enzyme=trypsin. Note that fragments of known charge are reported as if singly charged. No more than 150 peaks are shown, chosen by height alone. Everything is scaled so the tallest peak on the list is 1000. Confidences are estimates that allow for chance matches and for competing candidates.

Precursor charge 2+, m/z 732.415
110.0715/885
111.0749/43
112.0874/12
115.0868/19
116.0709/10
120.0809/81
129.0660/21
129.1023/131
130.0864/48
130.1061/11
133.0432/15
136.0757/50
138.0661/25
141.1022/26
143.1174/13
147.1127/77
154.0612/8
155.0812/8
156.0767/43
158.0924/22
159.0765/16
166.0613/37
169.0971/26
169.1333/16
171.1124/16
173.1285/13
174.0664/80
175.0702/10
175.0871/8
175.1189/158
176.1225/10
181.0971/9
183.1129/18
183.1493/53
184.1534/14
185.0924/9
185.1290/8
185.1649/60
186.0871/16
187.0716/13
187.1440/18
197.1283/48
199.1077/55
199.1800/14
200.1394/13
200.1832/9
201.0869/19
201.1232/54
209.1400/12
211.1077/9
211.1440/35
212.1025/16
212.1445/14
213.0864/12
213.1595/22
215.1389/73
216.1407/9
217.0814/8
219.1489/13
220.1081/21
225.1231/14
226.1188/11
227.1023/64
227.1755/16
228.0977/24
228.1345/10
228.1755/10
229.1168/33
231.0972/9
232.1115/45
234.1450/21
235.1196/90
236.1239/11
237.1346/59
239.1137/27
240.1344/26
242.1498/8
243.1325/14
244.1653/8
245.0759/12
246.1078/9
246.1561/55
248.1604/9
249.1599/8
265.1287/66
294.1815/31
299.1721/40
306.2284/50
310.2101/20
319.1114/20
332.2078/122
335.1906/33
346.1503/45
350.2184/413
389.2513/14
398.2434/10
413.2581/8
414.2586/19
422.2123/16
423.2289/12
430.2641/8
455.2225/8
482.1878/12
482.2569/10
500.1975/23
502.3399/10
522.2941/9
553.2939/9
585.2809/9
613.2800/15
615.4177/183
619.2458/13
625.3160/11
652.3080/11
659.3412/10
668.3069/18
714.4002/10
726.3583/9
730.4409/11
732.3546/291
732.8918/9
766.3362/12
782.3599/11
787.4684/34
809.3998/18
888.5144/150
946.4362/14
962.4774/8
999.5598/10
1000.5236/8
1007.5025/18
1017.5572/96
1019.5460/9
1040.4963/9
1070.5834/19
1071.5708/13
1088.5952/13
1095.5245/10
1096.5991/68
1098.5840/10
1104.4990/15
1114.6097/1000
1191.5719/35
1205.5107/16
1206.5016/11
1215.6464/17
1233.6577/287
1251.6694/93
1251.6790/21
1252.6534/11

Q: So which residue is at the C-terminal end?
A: R = arginine.

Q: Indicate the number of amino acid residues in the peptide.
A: Residues: 13.

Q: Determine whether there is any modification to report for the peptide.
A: Negative.

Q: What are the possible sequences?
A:
1. IVHPETGDLLTLR, probability 99%

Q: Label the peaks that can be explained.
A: y10 (1114.61), H immonium (110.07), b3 (350.22), y11-H2O (1233.66), y5 (615.42), y1 (175.12), y8 (888.51), b3-H2O (332.21), y9 (1017.56), y11 (1251.67), HP internal (235.12), LT internal (215.14), y10-H2O (1096.60), PE internal (227.10), a2 (185.16), VH internal (237.13), PE-CO internal (199.11), DL-CO internal (201.12), LT-H2O internal (197.13), H immonium isotope (111.07), y7 (787.47), DL internal (229.12), PETGD internal (500.20), y1-NH3 (158.09), b2 (213.16), LT-CO internal (187.14), TG internal (159.08), LL internal (227.18), PETGDL internal (613.28), y3 (389.25), LL-CO internal (199.18), VH-CO internal (209.14), R-NH3 immonium (112.09), ET-H2O internal (213.09), y6 (730.44), HP internal isotope (236.12), y4 (502.34), y1 isotope (176.12), ET internal (231.10), LT internal isotope (216.14), y9-NH3 (1000.52)